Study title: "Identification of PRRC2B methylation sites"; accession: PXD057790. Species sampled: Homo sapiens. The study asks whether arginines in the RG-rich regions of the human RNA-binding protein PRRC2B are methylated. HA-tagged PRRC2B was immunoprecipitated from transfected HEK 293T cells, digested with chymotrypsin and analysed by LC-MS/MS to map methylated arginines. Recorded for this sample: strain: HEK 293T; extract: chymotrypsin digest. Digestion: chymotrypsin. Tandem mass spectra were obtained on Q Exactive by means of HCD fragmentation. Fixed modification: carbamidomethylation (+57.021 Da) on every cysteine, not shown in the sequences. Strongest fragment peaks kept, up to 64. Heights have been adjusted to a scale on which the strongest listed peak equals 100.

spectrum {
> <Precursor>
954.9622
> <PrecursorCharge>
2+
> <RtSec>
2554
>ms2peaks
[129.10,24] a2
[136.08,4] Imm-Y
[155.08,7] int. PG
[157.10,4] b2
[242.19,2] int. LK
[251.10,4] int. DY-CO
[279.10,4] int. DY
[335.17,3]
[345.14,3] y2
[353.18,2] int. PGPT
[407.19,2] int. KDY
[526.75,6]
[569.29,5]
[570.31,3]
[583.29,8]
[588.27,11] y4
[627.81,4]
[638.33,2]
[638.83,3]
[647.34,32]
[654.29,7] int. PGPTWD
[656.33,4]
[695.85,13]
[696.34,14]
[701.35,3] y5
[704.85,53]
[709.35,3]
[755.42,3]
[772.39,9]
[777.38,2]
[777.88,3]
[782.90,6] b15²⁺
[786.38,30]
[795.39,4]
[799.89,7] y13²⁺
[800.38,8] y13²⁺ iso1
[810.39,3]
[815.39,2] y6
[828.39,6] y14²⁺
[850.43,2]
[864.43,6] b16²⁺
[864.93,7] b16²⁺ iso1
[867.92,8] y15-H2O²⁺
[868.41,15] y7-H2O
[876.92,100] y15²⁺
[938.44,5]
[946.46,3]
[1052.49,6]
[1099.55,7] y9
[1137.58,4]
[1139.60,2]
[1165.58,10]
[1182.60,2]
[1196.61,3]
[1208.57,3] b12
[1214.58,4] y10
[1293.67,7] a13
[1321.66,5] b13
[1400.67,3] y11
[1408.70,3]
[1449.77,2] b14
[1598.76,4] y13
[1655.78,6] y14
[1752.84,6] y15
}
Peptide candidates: {"GVPGPTWDRGANLKDYY": 0.99}
Modified residues: none
Chemical formula: C87H125N23O26
Theoretical neutral mass: 1907.9166 Da
Mass error: -3.5 ppm
Explained intensity: 54%
Backbone bonds with an ion: 12 of 16
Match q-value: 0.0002
Taxon: Homo sapiens
Precursor neutral mass: 1907.910 Da